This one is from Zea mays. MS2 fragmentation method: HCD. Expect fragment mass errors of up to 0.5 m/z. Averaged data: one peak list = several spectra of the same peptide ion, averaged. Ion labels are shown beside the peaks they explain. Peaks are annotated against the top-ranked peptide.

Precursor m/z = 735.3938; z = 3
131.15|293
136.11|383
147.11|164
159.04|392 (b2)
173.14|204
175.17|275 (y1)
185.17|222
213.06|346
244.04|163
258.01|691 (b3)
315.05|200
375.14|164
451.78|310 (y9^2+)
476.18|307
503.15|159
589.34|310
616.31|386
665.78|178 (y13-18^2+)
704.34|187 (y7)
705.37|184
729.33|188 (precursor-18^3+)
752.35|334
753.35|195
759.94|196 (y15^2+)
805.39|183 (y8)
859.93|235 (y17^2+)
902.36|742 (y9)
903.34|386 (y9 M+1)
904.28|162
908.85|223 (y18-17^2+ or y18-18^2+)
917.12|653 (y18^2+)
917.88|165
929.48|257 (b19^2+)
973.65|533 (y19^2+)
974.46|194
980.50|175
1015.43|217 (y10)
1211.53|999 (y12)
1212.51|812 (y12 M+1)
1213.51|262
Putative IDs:
* SAVLN[Deamidated]SLIGHPVLPTGENGATR, 99%
PTMs: deamidation on N5
Monoisotopic mass: 2203.1597 Da
Intensity explained: 61%